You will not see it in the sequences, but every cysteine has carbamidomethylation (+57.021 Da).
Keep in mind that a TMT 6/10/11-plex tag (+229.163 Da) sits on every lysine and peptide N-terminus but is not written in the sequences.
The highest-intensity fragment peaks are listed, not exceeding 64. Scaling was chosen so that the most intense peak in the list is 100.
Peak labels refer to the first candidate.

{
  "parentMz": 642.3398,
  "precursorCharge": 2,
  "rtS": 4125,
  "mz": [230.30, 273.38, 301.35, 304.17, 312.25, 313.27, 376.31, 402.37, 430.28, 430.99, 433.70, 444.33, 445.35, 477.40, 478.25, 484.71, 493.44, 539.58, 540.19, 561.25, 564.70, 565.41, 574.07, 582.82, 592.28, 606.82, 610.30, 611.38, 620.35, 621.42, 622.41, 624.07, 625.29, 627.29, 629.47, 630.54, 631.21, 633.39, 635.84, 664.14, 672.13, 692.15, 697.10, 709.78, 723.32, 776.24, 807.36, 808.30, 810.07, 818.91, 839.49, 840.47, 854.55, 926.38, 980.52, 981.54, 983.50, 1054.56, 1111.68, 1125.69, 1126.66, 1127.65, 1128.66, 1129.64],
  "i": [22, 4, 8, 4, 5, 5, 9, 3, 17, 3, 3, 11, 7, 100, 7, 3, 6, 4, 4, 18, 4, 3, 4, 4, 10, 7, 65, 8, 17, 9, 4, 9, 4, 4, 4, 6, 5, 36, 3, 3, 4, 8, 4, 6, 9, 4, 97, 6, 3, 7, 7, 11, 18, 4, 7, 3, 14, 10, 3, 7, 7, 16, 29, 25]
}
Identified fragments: 376.31 -> y1 +K, 477.40 -> y2 +T, 592.28 -> y3 +D, 723.32 -> y4 +M, 854.55 -> y5 +M, 983.50 -> y6 +E, 301.35 -> b1 +A, 430.28 -> b2 +E, 561.25 -> b3 +M, 807.36 -> b5 +MD, 273.38 -> a1, 402.37 -> a2, 633.39 -> precursor-18^2+, 478.25 -> y2 isotope, 808.30 -> b5 isotope
Candidate: AEMMDTK
Conf.: very strong
Alternatives: none found
Elemental formula: C48[13C]8H96N10[15N]2O17S2; Theoretical neutral mass: 1282.6667 Da; Precursor mass error: -1.3 ppm; Bond coverage: 6 of 6; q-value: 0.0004; From protein: Splicing factor 3A subunit 1 (PAPYR_782, A0ABQ8UUG1); Residues: 297-303; Precursor neutral mass: 1282.665 Da

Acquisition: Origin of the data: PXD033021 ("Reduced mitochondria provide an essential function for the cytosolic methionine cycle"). The sample is from Paratrimastix pyriformis. Digested with trypsin. Tandem mass spectra were obtained on Orbitrap Fusion by means of CID fragmentation. The fragment scans are low resolution (about ±0.5 m/z).